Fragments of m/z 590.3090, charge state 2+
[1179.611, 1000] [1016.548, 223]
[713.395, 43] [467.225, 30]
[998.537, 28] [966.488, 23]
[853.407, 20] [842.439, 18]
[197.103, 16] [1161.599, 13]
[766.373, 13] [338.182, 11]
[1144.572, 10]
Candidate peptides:
- GRLSGIEERY [fairly high]
Modified residues: none | Theoretical neutral mass: 1178.6044 Da | Matched intensity: 83% | From protein: Spectrin beta chain, non-erythrocytic 1 (SPTBN1, Q01082) | Order not fixed by the main ion series: G1-R2, G5-E7
Peak annotations:
338.182 → y2
467.225 → y3
766.373 → y6
853.407 → y7
966.488 → y8
713.395 → b7
842.439 → b8
998.537 → b9
197.103 → b2-NH3
1179.611 → parent

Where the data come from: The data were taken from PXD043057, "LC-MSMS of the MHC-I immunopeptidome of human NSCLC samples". Sample species: Homo sapiens. Sample details: material: lung tumor tissue; clinical group: non-small cell lung carcinoma; extract: MHC class I immunoprecipitation (W6/32), eluted peptides. Measurement was carried out with no protease digestion. MS instrument: orbitrap.